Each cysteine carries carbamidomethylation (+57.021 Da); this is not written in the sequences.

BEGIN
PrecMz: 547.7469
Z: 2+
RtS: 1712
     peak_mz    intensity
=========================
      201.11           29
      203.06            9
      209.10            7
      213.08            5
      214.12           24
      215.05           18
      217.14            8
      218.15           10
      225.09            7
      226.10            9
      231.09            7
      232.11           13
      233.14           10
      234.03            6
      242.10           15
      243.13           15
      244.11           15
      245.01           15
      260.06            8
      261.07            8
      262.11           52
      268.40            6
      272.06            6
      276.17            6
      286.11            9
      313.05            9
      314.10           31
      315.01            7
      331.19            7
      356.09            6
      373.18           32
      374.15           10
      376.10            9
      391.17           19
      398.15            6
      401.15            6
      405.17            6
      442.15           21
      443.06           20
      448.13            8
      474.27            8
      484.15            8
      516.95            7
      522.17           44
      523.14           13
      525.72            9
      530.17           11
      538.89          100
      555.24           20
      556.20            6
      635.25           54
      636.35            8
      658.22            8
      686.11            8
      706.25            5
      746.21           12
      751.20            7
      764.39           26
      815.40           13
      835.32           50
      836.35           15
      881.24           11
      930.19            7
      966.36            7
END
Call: QMAELMEDK, secure, 99%
Molecular formula: C44H75N11O17S2; Monoisotopic mass: 1093.4784 Da; Mass error: +0.8 ppm; Intensity explained: 59%; Bonds covered: 7 of 8; Protein: Protease synthase and sporulation protein PAI 2 (paiB, P21341); Location: 194-202; Organism: Bacillus subtilis
Peak assignments: 262.11 [y2]; 391.17 [y3]; 522.17 [y4]; 635.25 [y5]; 764.39 [y6]; 835.32 [y7]; 966.36 [y8]; 260.06 [b2]; 331.19 [b3]; 373.18 [y3-H2O]; 242.10 [b2-H2O]; 243.13 [b2-NH3]; 313.05 [b3-H2O]; 314.10 [b3-NH3]; 442.15 [b4-H2O]; 555.24 [b5-H2O]; 815.40 [b7-H2O]; 232.11 [a2]; 538.89 [p-H2O^2+]; 523.14 [y4 isotope]; 636.35 [y5 isotope]; 836.35 [y7 isotope]

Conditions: Species sampled: Bacillus subtilis subsp. subtilis NCIB 3610 = ATCC 6051 = DSM 10. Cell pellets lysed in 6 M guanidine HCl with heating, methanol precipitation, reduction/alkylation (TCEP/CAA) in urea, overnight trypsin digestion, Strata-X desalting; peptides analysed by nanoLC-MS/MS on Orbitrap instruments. Experimental condition: strain: NCIB 3610; material: pellicle biofilm cells; time: 28 h. The protease here was trypsin. The spectra were recorded with HCD fragmentation. The fragment scans are low resolution (about ±0.5 m/z).